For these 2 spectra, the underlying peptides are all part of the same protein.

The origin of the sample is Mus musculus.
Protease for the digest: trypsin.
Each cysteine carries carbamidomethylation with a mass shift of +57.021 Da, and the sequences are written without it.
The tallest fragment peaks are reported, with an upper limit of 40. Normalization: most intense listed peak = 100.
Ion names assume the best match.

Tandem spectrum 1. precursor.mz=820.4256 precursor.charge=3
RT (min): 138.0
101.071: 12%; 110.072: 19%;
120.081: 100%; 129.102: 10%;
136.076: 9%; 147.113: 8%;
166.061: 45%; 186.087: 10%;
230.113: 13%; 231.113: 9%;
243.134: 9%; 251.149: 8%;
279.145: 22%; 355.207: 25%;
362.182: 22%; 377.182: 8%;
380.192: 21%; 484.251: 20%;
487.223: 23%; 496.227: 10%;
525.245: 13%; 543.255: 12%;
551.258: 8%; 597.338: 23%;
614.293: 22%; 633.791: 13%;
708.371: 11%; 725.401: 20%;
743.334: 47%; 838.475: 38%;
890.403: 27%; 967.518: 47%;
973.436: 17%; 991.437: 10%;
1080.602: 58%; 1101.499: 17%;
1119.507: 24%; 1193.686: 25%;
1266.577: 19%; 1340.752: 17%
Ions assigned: 101.071 immonium Q, 110.072 immonium H, 120.081 immonium F, 129.102 y1-18, 136.076 immonium Y, 147.113 y1, 166.061 b1, 230.113 internal TQ, 243.134 internal LE, 251.149 a2, 279.145 b2, 355.207 y3, 362.182 b3-18, 377.182 internal FTQ, 380.192 b3, 484.251 y4, 487.223 b8-18^2+, 496.227 b8^2+, 525.245 b4-18, 543.255 b4, 597.338 y5, 614.293 b5, 633.791 b10^2+, 708.371 y6-17, 743.334 b6, 838.475 y7, 890.403 b7, 967.518 y8, 973.436 b8-18, 1080.602 y9, 1101.499 b9-18, 1119.507 b9, 1193.686 y10, 1266.577 b10, 1340.752 y11
Assignment: [Formyl]-HLTYAEFTQFLLEIQLEHAK (prob. 0.85)

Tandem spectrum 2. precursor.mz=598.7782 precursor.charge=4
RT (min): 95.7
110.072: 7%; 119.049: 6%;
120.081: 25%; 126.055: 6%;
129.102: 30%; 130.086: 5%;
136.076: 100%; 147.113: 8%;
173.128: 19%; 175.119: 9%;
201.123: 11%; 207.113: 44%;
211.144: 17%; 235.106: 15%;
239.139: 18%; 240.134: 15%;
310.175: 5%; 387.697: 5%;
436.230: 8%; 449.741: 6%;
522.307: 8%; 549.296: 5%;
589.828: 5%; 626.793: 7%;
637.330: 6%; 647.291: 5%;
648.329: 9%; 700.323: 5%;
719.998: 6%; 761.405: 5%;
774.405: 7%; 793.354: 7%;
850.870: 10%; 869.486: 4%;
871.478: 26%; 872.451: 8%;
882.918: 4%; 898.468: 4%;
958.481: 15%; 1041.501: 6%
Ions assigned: 110.072 immonium H, 120.081 immonium F, 136.076 immonium Y, 173.128 internal SI-28, 175.119 y1, 201.123 internal SI, 207.113 a2, 235.106 b2, 387.697 y6^2+, 436.230 y7^2+, 522.307 y4, 626.793 y10^2+, 637.330 y5, 700.323 y11^2+, 719.998 y18^3+, 793.354 y13^2+, 850.870 y14^2+, 958.481 y8
Assignment: YASIEKN[Deamidated]GEFFM[Oxidation]SPHDFVTR (prob. 0.98)

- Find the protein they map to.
  Electrogenic aspartate/glutamate antiporter SLC25A13, mitochondrial (Slc25a13, Q9QXX4).

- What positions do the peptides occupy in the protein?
  YASIEKNGEFFMSPHDFVTR (24-43), HLTYAEFTQFLLEIQLEHAK (145-164).

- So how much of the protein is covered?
  Sequence coverage: 40/676 residues, 6%.